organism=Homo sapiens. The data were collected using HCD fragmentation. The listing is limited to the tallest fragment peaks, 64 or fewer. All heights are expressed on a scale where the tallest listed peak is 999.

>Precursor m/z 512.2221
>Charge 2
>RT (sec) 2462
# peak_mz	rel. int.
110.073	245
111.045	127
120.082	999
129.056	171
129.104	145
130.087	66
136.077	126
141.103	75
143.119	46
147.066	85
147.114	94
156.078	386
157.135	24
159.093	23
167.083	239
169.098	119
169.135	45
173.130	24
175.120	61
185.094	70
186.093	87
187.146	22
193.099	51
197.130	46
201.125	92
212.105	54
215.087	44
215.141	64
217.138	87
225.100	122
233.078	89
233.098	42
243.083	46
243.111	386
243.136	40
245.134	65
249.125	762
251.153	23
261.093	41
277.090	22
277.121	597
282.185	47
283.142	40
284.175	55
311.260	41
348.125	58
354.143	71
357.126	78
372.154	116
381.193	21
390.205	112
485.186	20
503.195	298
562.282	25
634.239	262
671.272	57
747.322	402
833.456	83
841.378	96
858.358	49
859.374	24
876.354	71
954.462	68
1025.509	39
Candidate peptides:
  FELMMESH (prob. 99%)
Calculated mass: 1022.4201 Da
Precursor mass error: +9.3 ppm
Intensity explained: 65%
Source protein: Cytoplasmic dynein 2 heavy chain 1 (DYNC2H1, Q8NCM8)
Organism: Homo sapiens
Observed mass: 1022.430 Da
Order taken from the database: F1-E2
Ions assigned: imm. H (110.073) | imm. F (120.082) | y1 (156.078) | EL-CO internal (215.141) | LM-CO internal (217.138) | y2-H2O (225.100) | ME-CO internal (233.098) | ME-H2O internal (243.083) | y2 (243.111) | EL internal (243.136) | LM internal (245.134) | a2 (249.125) | ME internal (261.093) | b2 (277.121) | MES internal (348.125) | y3-H2O (354.143) | y3 (372.154) | b3 (390.205) | y4-H2O (485.186) | y4 (503.195) | y5 (634.239) | y6 (747.322) | y7-H2O (858.358)